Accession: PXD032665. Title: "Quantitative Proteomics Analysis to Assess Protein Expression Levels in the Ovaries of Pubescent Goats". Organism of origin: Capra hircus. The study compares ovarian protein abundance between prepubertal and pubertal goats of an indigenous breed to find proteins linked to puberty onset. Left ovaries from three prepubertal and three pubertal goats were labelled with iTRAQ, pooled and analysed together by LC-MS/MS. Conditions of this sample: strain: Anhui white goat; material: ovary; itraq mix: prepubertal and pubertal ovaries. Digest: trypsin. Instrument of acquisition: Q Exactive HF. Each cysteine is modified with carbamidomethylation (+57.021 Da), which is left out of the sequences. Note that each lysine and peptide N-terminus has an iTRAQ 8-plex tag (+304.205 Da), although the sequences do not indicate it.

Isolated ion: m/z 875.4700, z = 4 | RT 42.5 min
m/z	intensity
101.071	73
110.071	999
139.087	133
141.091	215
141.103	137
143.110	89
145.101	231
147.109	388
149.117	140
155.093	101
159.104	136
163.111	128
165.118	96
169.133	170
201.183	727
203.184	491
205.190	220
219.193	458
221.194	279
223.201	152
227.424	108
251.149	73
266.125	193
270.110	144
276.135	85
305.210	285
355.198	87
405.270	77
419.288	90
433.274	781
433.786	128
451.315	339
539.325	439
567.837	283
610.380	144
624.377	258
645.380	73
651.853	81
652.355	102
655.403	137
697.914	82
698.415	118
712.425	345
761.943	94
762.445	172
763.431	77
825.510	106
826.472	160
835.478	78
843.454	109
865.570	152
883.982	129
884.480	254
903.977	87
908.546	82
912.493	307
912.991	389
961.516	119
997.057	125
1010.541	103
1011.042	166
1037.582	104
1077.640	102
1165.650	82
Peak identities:
451.315 → y1 +K
655.403 → y3 +GF
712.425 → y4 +G
825.510 → y5 +I
433.274 → b1 +Q
865.570 → b2 +K
1077.640 → b4 +PD
539.325 → b4^2
567.837 → b5^2 +G
624.377 → b6^2 +I
697.914 → b7^2 +F
761.943 → b8^2 +Q
826.472 → b9^2 +E
883.982 → b10^2 +D
912.493 → b11^2 +G
1010.541 → b13^2 +PV
908.546 → y6-CH4SO
1037.582 → y7-CH4SO
1165.650 → y8-CH4SO
903.977 → b11-NH3^2
405.270 → a1
645.380 → KPD internal
101.071 → immonium Q
110.071 → immonium H
305.210 → tag ion
698.415 → b7^2 isotope
762.445 → b8^2 isotope
884.480 → b10^2 isotope
912.991 → b11^2 isotope
1011.042 → b13^2 isotope
Possible identities:
1) QKPDGIFQEDGPVIHQEM[Oxidation]IGGFK (confidence 99%)
Mods: oxidation on M18 | Order not shown by the fragments: P3-D4, P12-V13, I14-M18, G21-F22